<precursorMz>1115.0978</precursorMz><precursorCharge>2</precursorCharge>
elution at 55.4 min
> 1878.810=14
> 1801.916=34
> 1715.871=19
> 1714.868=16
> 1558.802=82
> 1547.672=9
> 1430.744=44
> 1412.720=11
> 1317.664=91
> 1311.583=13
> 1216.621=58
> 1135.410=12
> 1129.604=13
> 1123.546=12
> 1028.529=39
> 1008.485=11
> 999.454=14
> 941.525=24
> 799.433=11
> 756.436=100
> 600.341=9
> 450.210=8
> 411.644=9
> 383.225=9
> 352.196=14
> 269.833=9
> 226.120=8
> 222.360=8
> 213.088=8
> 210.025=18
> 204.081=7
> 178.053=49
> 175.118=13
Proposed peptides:
1) LAGSVSGVQITSTSGQPGAVASVR (probable)
Modified residues: none
Formula: C93H161N29O34
Monoisotopic mass: 2228.1761 Da
Mass error: +2.2 ppm
Explained intensity: 70%
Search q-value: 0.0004
Residues whose order the peaks leave open: L1-V5, G7-V8, G15-Q16, P17-V23
Labelled peaks: y(1) 175.118, y(8) 756.436, b(9) 799.433, y(10) 941.525, y(11) 1028.529, y(12) 1129.604, y(13) 1216.621, y(14) 1317.664, y(15)-H2O 1412.720, y(15) 1430.744, y(16) 1558.802, y(18) 1714.868, y(18) iso1 1715.871, y(19) 1801.916

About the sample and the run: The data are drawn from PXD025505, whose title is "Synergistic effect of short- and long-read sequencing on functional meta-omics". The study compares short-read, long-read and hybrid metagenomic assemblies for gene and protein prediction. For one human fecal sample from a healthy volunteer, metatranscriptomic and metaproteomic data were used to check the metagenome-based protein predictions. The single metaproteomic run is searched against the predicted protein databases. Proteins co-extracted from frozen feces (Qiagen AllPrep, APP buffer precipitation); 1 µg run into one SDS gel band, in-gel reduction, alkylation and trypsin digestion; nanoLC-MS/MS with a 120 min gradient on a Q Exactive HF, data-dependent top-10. Recorded for this sample: organism: human gut metagenome; material: feces; clinical group: healthy; extract: protein fraction from sequential DNA/RNA/protein extraction, in-gel tryptic digest. The peptides result from digestion with trypsin. Acquisition instrument: Q Exactive HF.